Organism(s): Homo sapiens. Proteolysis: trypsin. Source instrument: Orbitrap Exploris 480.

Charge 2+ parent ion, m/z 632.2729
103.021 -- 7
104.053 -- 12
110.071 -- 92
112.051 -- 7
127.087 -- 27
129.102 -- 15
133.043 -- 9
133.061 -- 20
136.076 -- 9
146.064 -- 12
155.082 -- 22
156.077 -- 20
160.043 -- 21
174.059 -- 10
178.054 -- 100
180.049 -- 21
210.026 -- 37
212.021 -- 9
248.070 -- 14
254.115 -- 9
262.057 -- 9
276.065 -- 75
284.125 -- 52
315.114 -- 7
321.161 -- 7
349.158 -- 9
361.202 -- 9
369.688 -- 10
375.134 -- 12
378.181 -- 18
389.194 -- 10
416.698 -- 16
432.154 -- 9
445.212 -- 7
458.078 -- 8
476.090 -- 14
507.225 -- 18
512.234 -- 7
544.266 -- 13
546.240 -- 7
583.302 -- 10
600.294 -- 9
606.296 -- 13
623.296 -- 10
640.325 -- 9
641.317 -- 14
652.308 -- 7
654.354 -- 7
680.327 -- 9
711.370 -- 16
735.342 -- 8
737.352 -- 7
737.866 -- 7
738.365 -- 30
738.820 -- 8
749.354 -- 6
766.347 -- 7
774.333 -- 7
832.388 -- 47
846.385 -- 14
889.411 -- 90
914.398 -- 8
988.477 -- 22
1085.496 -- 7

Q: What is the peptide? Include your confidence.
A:
1. DC[+57.0215]VGPEVEKAC[+57.0215] (confidence 99%)

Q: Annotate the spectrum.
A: 133.043 -> imm(C(cam)), 248.070 -> a2, 276.065 -> b2, 284.125 -> int GPE, 375.134 -> b3, 378.181 -> y3, 416.698 -> y7^2+, 432.154 -> b4, 445.212 -> y8^2+, 507.225 -> y4, 606.296 -> y5, 735.342 -> y6, 832.388 -> y7, 889.411 -> y8, 988.477 -> y9, 1085.496 -> b10

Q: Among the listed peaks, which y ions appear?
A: y3, y4, y5, y6, y7, y8 and y9.